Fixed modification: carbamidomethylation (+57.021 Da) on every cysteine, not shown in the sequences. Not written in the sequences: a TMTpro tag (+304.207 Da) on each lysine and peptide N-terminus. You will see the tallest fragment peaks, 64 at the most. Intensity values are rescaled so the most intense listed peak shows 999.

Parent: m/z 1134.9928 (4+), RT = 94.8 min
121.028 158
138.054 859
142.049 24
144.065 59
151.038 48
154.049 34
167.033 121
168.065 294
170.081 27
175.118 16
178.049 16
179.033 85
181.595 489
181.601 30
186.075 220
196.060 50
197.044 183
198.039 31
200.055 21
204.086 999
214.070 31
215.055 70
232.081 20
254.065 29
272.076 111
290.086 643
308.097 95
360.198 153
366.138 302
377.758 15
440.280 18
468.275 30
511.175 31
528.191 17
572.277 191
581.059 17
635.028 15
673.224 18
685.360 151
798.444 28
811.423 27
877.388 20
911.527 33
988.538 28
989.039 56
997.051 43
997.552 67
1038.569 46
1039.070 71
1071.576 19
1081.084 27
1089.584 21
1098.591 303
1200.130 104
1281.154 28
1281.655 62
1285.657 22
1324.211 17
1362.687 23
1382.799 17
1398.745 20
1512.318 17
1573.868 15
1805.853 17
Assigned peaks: 175.118: y1+, 360.198: y3+, 572.277: y5+, 685.360: y6+, 798.444: y7+, 911.527: y8+, 468.275: b1+, 811.423: b5+, 440.280: a1+, 138.054: HexNAc fragment oxonium, 144.065: HexNAc fragment oxonium, 168.065: HexNAc-2H2O oxonium, 186.075: HexNAc-H2O oxonium, 204.086: HexNAc oxonium, 290.086: NeuGc-H2O oxonium, 308.097: NeuGc oxonium, 366.138: HexHexNAc oxonium, 528.191: Hex2HexNAc oxonium, 997.051: Y0++, 1098.591: Y1++, 1200.130: Y2++, 1281.154: Y3++, 997.552: Y0++ iso1, 1281.655: Y3++ iso1
Peptide: YTGN[+2543.8526]ASALLILPDQGR
Match probability: 0.90
Error: -1.5 ppm; Intensity explained: 69%; From protein: Serine protease inhibitor A3K (Serpina3k, P07759); Neutral mass: 4535.942 Da; Order not shown by the fragments: T2-A5, S6-L8, P12-D13, Q14-G15

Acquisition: The analysed material came from Mus musculus. Conditions of this sample: strain: Collaborative Cross strains (mixed in multiplex); material: heart; treatment: fasted 6 hours; extract: Fe-NTA phosphopeptide enrichment; multiplexed samples: male and female mice of 58 Collaborative Cross strains plus pooled reference. The enzyme used for digestion was trypsin. The peptide ions were fragmented by HCD.